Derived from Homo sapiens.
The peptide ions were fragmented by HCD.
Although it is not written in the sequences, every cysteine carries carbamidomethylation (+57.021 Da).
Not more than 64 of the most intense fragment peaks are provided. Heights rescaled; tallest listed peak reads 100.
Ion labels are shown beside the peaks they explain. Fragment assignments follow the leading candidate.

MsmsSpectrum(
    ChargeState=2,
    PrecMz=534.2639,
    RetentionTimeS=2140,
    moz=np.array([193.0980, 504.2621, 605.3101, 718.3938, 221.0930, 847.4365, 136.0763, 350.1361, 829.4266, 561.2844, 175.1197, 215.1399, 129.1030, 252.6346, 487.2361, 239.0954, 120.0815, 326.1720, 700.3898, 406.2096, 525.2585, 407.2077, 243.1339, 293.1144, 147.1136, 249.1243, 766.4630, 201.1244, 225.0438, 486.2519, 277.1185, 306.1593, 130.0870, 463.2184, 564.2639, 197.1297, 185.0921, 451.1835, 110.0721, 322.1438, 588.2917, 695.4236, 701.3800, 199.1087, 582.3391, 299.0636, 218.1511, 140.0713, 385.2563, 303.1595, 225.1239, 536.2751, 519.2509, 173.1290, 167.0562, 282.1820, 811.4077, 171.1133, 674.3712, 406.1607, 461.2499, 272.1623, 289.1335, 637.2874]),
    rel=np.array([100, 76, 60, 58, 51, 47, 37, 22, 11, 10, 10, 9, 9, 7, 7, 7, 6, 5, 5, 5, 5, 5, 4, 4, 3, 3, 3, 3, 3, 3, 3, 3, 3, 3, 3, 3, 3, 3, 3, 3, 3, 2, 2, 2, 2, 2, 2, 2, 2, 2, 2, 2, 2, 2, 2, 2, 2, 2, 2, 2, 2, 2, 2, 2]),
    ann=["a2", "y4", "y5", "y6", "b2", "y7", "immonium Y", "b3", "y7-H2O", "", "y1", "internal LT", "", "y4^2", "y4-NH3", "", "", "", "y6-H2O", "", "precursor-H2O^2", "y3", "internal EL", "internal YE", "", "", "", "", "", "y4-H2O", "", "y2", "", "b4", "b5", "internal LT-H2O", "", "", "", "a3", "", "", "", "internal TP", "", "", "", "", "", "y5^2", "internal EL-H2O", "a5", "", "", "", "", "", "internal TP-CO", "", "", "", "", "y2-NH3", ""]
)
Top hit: GYELTPTMR
Assignment confidence: very high
Could also be: nothing close
Mods: none
Formula: C46H74N12O15S
Monoisotopic mass: 1066.5117 Da
Order not fixed by the main ion series: G1-Y2